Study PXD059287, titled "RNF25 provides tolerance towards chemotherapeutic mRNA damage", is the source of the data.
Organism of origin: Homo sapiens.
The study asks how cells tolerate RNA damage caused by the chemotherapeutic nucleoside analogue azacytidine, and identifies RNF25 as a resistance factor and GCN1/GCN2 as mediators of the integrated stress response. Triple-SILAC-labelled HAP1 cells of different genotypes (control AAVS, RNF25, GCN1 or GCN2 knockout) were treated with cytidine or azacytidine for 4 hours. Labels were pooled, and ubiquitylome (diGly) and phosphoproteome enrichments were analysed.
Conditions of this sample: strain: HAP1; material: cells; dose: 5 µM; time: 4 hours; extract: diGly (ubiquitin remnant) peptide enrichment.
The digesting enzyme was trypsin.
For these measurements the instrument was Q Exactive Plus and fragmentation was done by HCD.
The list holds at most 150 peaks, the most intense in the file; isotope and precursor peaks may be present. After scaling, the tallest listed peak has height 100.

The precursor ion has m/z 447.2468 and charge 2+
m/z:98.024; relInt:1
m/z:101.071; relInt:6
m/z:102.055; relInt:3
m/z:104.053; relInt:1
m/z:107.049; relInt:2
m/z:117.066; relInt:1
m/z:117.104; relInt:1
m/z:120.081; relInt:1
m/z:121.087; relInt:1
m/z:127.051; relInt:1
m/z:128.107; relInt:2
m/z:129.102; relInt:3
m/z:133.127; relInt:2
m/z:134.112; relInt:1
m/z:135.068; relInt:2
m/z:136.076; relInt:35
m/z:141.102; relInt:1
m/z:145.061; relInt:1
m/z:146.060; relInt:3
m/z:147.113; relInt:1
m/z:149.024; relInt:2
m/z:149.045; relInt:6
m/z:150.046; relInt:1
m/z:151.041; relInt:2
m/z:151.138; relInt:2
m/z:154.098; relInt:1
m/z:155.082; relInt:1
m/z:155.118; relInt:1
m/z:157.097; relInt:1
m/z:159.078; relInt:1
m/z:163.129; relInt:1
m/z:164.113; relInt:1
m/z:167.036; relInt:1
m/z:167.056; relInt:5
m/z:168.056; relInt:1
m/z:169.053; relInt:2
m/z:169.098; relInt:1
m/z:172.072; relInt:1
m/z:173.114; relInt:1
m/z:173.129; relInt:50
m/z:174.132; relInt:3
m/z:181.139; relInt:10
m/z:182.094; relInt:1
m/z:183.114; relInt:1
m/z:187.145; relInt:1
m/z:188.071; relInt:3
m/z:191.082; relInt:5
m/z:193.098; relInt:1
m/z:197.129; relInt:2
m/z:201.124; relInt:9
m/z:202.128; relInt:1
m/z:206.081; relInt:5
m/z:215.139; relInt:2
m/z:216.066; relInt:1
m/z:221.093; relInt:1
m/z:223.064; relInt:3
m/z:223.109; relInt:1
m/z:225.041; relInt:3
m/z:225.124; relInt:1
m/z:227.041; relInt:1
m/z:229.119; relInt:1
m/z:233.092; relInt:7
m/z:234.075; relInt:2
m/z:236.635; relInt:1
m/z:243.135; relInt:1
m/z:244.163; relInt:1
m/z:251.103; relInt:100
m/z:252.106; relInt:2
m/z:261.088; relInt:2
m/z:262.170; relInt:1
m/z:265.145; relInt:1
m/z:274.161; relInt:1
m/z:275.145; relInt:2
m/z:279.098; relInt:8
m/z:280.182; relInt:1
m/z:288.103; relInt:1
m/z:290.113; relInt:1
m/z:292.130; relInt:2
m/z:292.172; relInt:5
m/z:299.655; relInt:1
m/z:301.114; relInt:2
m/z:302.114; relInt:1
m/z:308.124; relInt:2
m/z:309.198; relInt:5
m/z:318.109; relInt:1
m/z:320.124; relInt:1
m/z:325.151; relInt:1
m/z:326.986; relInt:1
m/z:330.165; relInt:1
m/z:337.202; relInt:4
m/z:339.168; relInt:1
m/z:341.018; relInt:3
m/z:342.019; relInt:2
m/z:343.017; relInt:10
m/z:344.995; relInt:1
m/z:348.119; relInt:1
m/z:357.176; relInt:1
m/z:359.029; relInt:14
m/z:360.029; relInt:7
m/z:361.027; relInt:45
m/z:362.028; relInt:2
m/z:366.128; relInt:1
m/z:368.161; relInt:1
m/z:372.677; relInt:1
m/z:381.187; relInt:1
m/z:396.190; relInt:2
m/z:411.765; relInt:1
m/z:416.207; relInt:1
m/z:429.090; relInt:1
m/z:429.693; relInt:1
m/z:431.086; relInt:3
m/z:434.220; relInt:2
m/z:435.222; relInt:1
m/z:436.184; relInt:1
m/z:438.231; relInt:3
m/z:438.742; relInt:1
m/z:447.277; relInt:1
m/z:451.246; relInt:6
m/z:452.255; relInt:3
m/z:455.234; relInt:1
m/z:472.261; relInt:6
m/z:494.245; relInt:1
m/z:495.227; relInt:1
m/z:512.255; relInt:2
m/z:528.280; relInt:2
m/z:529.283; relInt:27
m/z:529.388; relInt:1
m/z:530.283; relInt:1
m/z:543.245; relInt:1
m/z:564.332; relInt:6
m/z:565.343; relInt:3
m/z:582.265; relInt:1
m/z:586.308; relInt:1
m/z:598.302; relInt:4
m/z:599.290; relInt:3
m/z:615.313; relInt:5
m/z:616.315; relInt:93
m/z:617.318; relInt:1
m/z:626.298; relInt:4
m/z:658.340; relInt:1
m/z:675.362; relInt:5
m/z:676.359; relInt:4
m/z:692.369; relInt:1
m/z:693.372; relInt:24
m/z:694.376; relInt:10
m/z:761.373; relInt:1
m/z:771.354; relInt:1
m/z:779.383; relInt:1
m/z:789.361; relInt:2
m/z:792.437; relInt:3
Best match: TVEINGEK(+4.03), probability 0.90
Modified residues: a SILAC label on K8
Elemental formula: C37H60[2H]4N10O15
Calculated mass: 892.4804 Da
Mass error: -1.5 ppm
Bond coverage: 7 of 7
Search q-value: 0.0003
Measured neutral mass: 892.479 Da
Explained peaks:
ion	m/z
y1 +K(+4.03)	151.14
y2 +E	280.18
y3 +G	337.20
y4 +N	451.25
y5 +I	564.33
y6 +E	693.37
y7 +V	792.44
b2 +TV	201.12
b3 +E	330.17
y1-H2O	133.13
y1-NH3	134.11
y2-H2O	262.17
y4-NH3	434.22
y6-H2O	675.36
b2-H2O	183.11
a2	173.13
immonium E	102.06
a2 M+1	174.13
b2 M+1	202.13
y4-NH3 M+1	435.22
y6 M+1	694.38